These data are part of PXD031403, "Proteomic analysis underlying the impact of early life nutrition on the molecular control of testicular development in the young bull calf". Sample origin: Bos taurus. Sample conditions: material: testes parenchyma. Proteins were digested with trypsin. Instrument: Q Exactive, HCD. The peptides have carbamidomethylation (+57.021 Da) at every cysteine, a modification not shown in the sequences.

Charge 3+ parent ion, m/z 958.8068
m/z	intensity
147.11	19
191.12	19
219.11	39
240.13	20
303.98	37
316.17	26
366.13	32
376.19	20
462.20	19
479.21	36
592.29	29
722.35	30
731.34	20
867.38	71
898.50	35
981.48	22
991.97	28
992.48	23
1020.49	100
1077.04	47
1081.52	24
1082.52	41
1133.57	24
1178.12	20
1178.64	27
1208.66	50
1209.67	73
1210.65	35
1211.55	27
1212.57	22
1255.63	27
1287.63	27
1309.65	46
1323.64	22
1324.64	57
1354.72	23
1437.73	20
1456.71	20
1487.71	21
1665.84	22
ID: FAQDFLIGPDGEKFPTCGAYTALEVK - 0.90
Precursor mass error: +1.4 ppm; Bonds covered: 9 of 25; Neutral mass: 2873.399 Da
Ion assignments: 147.11: y1; 191.12: a2; 219.11: b2; 376.19: int. DFL; 462.20: b4; 722.35: b6; 991.97: y18++; 1020.49: y19++; 1077.04: y20++; 1133.57: y21++; 1255.63: y23-H2O++; 1309.65: y12; 1456.71: y13